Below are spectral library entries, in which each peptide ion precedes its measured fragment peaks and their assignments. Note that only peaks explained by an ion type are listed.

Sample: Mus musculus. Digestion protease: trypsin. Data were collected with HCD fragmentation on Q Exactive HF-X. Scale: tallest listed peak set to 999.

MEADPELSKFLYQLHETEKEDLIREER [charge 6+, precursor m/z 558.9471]
233.095 999 (a2)
233.165 362 (int(FL-CO))
261.090 544 (b2)
261.159 177 (int(FL))
304.162 433 (y2)
340.187 292 (int(PEL))
342.129 174 (int(DPE))
408.239 483 (y6++)
427.220 165 (int(PELS))
447.154 146 (b4)
465.752 201 (y7++)
696.686 431 (y16+++)
709.368 498 (y11++)
773.889 544 (y12++)
783.400 497 (y18+++)
842.416 602 (y13++)
898.957 314 (y14++)
899.458 381 (y14++ 13C)
962.979 223 (y15++)
1044.519 282 (y16++)
1101.055 98 (y17++)
1174.596 115 (y18++)
Est. probability: 0.99

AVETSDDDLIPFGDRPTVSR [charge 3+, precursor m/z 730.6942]
171.113 638 (b2)
175.119 201 (y1)
183.149 86 (int(IP-CO))
201.123 80 (int(TV))
211.144 68 (int(IP))
300.155 128 (b3)
346.088 36 (int(DDD))
358.214 129 (y6++)
401.202 44 (b4)
566.299 999 (y10++)
622.841 280 (y11++)
679.384 428 (y12++)
736.896 398 (y13++)
794.411 388 (y14++)
851.921 385 (y15++)
895.441 676 (y16++)
936.951 105 (y17-H2O++)
945.966 805 (y17++)
1001.979 338 (y18-NH3++)
1010.485 683 (y18++)
1114.567 177 (y10-NH3)
1131.596 86 (y10)
Est. probability: 0.99

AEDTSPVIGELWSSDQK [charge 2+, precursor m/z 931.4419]
129.103 376 (y1-H2O)
169.134 255 (int(PV-CO))
173.092 137 (a2)
197.129 280 (int(PV))
201.087 273 (b2)
217.081 162 (int(DT))
258.144 135 (y2-NH3)
275.171 118 (y2)
310.214 105 (int(PVI))
316.114 217 (b3)
399.151 78 (b4-H2O)
417.161 141 (b4)
477.232 157 (y4)
486.181 247 (b5-H2O)
504.195 144 (b5)
564.262 359 (y5)
679.853 138 (y12++)
682.308 41 (b7-H2O)
700.311 89 (b7)
750.340 326 (y6)
813.388 68 (b8)
863.429 224 (y7)
992.469 115 (y8)
1049.490 772 (y9)
1144.569 49 (y10-H2O)
1162.575 492 (y10)
1261.635 124 (y11)
1340.680 46 (y12-H2O)
1358.696 999 (y12)
1445.734 167 (y13)
1661.782 34 (y15)
1662.788 41 (y15 13C)
Est. probability: 0.99